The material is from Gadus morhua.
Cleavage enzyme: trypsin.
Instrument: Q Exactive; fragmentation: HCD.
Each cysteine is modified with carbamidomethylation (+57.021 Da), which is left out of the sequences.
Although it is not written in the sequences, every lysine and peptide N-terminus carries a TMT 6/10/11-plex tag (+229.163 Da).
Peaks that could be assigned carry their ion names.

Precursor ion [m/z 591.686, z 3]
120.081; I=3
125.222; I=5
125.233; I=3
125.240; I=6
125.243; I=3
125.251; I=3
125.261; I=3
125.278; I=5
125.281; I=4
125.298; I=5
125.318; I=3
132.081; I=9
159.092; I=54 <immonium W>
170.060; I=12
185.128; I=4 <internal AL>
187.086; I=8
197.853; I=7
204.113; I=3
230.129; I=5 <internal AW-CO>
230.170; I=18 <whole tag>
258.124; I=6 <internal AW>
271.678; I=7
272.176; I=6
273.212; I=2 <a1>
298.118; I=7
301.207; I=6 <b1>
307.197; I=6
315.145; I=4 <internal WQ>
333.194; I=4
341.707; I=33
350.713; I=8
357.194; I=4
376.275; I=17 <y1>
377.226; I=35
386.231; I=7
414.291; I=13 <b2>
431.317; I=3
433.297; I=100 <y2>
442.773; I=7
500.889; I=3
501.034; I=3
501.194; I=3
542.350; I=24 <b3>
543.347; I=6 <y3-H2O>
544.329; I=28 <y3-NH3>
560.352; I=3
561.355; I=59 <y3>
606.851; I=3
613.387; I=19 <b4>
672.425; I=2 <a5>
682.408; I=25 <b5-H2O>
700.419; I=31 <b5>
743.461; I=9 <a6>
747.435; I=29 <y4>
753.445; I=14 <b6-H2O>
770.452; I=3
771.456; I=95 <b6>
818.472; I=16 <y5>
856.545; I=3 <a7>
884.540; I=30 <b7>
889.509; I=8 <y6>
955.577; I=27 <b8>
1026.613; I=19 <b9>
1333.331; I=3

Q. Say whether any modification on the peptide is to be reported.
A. No, nothing to report.

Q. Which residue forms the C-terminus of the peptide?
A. That is lysine (K).

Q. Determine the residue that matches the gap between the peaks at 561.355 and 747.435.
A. The spacing comes out at 186.080. That corresponds to tryptophan (W), residue mass 186.079.

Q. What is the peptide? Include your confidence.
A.
* ALQASALAAWQGK - very strong, 99%

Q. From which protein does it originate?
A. Fructose-bisphosphate aldolase (aldob, A0A8C5BGC0), residues 373 to 385.

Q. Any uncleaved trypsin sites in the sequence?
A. No, none.